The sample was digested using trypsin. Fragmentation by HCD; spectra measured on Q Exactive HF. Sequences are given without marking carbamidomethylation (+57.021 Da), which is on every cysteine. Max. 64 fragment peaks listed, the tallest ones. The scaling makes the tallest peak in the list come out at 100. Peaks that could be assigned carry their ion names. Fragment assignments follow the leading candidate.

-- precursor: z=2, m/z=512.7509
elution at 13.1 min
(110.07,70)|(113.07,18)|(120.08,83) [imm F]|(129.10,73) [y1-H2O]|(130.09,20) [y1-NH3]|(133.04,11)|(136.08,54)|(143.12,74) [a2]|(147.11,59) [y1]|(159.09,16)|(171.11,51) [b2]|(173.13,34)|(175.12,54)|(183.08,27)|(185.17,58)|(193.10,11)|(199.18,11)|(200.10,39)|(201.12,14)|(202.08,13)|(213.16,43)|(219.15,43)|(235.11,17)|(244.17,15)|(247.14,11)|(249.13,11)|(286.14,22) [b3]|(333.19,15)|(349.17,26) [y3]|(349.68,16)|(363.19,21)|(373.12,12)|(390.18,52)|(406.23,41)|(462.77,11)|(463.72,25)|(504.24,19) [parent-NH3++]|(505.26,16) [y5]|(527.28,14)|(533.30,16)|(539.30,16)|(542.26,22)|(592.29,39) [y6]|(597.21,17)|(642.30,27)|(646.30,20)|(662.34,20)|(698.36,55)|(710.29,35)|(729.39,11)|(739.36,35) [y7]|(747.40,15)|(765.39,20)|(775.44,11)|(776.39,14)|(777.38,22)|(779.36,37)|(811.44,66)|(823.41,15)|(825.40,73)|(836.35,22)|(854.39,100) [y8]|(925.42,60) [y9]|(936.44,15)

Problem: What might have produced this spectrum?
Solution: VADFSGVSDK, probability 0.99